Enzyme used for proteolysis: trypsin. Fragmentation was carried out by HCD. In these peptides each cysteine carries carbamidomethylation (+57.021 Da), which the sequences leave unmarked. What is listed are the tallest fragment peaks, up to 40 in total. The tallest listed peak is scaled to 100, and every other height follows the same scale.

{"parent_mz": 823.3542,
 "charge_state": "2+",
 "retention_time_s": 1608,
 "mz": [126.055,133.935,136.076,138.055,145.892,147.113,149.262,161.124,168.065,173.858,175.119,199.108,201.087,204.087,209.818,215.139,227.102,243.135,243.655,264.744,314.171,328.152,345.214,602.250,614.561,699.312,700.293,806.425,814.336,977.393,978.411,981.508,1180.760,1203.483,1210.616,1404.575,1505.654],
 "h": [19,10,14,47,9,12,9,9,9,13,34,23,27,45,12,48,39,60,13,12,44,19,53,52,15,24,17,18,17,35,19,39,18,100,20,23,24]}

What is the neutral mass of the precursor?
(m/z − 1.00728) × 2 = 1644.694 Da.

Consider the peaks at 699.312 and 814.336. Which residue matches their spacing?
The peaks are 115.024 apart, matching aspartate (D) with residue mass 115.027.

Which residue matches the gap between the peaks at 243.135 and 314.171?
Here the gap is 71.036, a match for alanine (A) with its residue mass of 71.037.

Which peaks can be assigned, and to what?
mz,ion
175.119,y1 +R
699.312,y5
814.336,y6 +D
977.393,y7 +Y
1203.483,y9 +PE
602.250,y9²⁺
243.135,b2 +LE
314.171,b3 +A
215.139,a2
199.108,int EP-CO
201.087,int EA
227.102,int EP
136.076,imm Y

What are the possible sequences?
LEAEPEYDEEEHR (0.99)

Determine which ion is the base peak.
The ion y9 gives the peak at m/z 1203.483; it corresponds to the last 9 residues (PEYDEEEHR), charge 1+.